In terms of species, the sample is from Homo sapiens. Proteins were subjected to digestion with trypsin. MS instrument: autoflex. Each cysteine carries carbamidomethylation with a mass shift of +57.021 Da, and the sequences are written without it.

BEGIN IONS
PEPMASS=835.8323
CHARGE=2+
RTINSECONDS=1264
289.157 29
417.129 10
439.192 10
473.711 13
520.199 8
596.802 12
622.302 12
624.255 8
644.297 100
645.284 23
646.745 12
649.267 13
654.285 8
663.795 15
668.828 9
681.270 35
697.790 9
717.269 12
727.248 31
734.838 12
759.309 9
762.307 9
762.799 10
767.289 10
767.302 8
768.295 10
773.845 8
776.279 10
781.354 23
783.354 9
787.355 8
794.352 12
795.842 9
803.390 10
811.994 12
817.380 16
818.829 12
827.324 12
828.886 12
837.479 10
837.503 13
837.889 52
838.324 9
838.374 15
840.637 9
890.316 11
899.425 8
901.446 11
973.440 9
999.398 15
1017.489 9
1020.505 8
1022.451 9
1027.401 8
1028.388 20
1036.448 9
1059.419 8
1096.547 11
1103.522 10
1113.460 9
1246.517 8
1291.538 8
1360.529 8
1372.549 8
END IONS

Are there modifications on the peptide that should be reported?
No modification to report.

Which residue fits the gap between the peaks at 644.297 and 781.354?
A gap of 137.057 fits histidine (H), residue mass 137.059.

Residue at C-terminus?
Arginine [R].

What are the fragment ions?
y5 644.297; b6 727.248; y2 289.157; y6 781.354; p-NH3^2+ 827.324; b7 890.316; y12^2+ 762.307; y11 1360.529

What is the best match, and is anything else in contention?
FYDADDYHPEENR
Match probability: 99%

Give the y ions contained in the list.
y2, y5, y6, y11 and y12.